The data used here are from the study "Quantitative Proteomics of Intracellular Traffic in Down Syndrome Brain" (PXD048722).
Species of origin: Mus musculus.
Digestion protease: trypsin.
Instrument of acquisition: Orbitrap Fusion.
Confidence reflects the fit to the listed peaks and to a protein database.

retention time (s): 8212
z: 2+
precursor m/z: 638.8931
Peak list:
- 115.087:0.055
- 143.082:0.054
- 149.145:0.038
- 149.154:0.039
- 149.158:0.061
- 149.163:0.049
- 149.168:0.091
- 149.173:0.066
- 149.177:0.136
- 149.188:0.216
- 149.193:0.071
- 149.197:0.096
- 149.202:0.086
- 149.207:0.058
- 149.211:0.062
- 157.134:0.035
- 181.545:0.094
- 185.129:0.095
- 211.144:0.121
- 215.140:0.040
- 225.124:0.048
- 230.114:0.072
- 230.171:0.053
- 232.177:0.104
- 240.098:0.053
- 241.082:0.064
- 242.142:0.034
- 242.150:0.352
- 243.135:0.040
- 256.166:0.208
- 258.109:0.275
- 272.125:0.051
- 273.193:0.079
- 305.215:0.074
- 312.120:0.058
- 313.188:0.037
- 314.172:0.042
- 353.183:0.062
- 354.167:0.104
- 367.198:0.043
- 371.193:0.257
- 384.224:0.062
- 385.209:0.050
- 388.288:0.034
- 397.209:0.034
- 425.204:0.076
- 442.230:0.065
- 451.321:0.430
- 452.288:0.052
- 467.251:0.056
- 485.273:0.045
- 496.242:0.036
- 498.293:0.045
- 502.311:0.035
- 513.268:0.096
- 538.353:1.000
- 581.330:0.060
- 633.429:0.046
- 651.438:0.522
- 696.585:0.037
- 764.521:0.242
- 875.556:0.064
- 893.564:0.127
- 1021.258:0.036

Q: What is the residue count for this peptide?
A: 9 amino acid residues.

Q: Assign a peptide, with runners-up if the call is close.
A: AALQELLSK(+304.21) - very high, 99%

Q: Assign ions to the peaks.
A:
mz,ion
115.087,a2
143.082,b2
157.134,int. AL-CO
185.129,int. AL
215.140,int. EL-CO
225.124,int. EL-H2O
230.114,int. QE-CO
240.098,int. QE-H2O
242.150,int. LQ
243.135,int. EL
256.166,b3
258.109,int. QE
305.215,intact tag
313.188,int. ALQ
353.183,int. LQE-H2O
367.198,b4-NH3
371.193,int. LQE
384.224,b4
442.230,int. ALQE
451.321,y1
485.273,a5
496.242,b5-NH3
502.311,y6-H2O++
513.268,b5
538.353,y2
633.429,y3-H2O
651.438,y3
764.521,y4
875.556,y5-H2O
893.564,y5

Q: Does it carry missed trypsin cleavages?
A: Zero.